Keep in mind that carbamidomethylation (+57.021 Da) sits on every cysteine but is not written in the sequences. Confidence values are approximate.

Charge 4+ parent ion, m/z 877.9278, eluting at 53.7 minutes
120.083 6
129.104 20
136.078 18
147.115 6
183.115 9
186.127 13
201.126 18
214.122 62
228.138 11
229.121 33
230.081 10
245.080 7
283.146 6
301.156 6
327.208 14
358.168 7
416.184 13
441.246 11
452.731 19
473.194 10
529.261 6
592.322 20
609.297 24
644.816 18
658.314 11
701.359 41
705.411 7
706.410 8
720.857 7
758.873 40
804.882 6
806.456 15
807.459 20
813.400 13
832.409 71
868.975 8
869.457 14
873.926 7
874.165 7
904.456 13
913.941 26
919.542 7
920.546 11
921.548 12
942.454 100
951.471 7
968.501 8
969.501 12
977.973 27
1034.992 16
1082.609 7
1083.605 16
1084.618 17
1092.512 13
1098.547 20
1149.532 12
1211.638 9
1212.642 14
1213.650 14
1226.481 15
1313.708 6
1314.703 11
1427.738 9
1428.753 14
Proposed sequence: LDEN[Deamidated]GKPTLELNDNAGYFDLAPTDLGENCRR, 0.98
PTMs: deamidation on N4
Molecular formula: C148H230N42O55S
Monoisotopic mass: 3507.6212 Da
Explained intensity: 61%
Backbone bonds with an ion: 18 of 30
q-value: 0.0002
From protein: Glutamine synthetase (glnA, A0A1D2LWE1)
Position in protein: 139-169
Species: Brochothrix thermosphacta
Measured neutral mass: 3507.682 Da
Order taken from the database: L1-D2, G5-K6, P7-L9, P22-D24, L25-R31
Fragment assignments:
imm. F: 120.083
imm. Y: 136.078
int GK: 186.127
a2: 201.126
int LN: 228.138
b2: 229.121
int ND: 230.081
int DE: 245.080
int N[Deamidated]GK: 301.156
int KPT: 327.208
b3: 358.168
y7^2+: 452.731
b4: 473.194
y10^2+: 609.297
y11^2+: 644.816
b6: 658.314
y12^2+: 701.359
b13^2+: 720.857
y13^2+: 758.873
b15-NH3^2+: 804.882
b15^2+: 813.400
y14^2+: 832.409
y7: 904.456
y15^2+: 913.941
y16^2+: 942.454
b9: 969.501
y17^2+: 977.973
y18^2+: 1034.992
y19^2+: 1092.512
b10: 1098.547
y20^2+: 1149.532
b11: 1211.638

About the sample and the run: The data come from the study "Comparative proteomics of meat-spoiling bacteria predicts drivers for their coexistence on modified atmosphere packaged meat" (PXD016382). Conditions of this sample: material: bacterial cells; medium: meat simulation medium; time: exponential growth phase. Digestion enzyme: trypsin. Instrument used: Q Exactive HF-X. Fragmentation used: HCD.